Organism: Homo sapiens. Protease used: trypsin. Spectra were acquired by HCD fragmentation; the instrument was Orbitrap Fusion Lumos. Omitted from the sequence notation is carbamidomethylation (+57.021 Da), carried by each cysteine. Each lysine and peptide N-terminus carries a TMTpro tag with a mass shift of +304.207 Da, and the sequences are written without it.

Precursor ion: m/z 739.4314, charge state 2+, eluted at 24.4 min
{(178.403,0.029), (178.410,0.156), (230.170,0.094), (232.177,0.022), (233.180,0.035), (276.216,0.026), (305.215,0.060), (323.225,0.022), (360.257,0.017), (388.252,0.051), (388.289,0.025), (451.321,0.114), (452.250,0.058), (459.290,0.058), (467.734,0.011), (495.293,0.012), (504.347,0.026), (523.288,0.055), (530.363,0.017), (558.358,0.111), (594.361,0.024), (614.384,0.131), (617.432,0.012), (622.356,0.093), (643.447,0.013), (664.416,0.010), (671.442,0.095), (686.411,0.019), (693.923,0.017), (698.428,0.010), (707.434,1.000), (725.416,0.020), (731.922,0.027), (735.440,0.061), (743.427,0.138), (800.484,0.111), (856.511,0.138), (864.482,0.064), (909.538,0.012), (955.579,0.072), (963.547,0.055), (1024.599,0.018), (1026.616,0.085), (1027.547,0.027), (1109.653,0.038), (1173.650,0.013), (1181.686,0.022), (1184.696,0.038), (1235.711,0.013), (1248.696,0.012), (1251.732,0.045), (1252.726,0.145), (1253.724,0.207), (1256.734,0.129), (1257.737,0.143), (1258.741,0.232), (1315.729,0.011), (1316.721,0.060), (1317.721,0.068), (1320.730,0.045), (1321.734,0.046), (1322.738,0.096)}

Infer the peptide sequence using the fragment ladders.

Precursor m/z = 739.4314, charge = 2+, neutral mass = 1476.848 Da.

Start at 19.018 (water plus a proton) and follow the y series from the C-terminus:
y1 451.321: +432.303 = K(+304.21)
y2 614.384: +163.063 = Y
y3 743.427: +129.043 = E
y4 856.511: +113.084 = L/I
y5 955.579: +99.068 = V
y6 1026.616: +71.037 = A
MH+ minus the last y ion: 451.24 = M(+15.99) with the terminal +304.21

Here is the b series, read from the N-terminus and starting from a proton (1.007):
b1 452.250: +451.243 = M(+15.99) with the terminal +304.21
b2 523.288: +71.038 = A
b3 622.356: +99.068 = V
b4 735.440: +113.084 = L/I
b5 864.482: +129.042 = E
b6 1027.547: +163.065 = Y
MH+ minus water minus the last b ion: 432.30 = K(+304.21)

Peptide matched to the spectrum: M(+15.99)AVIEYK, computed mass 1476.851 Da. The steps do not tell L from I, so the letters chosen there are not shown by the ladders.

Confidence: very strong
What each peak is: 305.215 = cleaved tag; 451.321 = y_1; 452.250 = b_1; 459.290 = b_2-CH4SO; 495.293 = a_2; 523.288 = b_2; 558.358 = b_3-CH4SO; 594.361 = a_3; 614.384 = y_2; 622.356 = b_3; 671.442 = b_4-CH4SO; 707.434 = prec-CH4SO^2; 725.416 = y_3-H2O; 735.440 = b_4; 743.427 = y_3; 800.484 = b_5-CH4SO; 856.511 = y_4; 864.482 = b_5; 955.579 = y_5; 963.547 = b_6-CH4SO; 1026.616 = y_6; 1027.547 = b_6